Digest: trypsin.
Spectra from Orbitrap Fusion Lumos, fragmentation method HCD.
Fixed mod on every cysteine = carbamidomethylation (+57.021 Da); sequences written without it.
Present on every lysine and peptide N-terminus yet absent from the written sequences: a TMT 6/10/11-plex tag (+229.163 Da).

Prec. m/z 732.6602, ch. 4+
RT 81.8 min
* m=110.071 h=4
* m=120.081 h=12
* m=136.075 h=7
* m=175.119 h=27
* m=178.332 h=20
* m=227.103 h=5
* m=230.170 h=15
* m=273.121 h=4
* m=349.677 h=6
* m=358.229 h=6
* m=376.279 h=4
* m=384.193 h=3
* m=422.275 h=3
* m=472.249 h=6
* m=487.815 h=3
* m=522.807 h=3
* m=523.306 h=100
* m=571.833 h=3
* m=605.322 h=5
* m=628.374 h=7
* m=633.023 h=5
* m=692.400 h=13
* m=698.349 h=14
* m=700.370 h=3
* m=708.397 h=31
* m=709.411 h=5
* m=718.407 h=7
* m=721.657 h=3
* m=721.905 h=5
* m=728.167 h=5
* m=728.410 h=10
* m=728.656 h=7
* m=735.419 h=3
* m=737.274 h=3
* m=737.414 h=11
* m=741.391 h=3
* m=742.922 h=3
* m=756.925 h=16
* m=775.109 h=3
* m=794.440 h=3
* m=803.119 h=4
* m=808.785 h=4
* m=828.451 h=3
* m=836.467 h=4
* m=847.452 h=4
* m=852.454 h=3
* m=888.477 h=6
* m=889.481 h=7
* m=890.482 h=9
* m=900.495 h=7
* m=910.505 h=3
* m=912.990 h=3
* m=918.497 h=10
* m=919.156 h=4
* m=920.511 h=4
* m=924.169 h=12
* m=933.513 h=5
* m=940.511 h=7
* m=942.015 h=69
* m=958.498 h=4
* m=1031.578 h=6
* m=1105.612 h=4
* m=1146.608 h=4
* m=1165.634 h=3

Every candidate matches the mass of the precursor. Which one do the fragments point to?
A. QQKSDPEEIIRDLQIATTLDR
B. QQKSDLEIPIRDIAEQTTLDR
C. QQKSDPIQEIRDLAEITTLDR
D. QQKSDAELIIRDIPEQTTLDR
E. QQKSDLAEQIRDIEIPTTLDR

C = QQKSDPIQEIRDLAEITTLDR.

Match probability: 0.99
Peak assignments:
* 175.119 = y1+
* 230.170 = intact tag
* 273.121 = y2-NH3+
* 358.229 = b1+
* 422.275 = b3++
* 523.306 = b5++
* 571.833 = b6++
* 605.322 = y5+
* 628.374 = b7++
* 633.023 = b12+++
* 692.400 = b8++
* 708.397 = y12++
* 718.407 = y6+
* 728.167 = precursor-H2O++++
* 728.410 = precursor-NH3++++
* 728.656 = precursor-NH3++++ isotope
* 737.414 = b15+++
* 756.925 = b9++
* 775.109 = b16+++
* 808.785 = b17+++
* 847.452 = y7+
* 918.497 = y8+
* 933.513 = y16-NH3++
* 940.511 = b12-NH3++
* 942.015 = y16++
* 1031.578 = y9+
* 1105.612 = b15++
* 1146.608 = y10+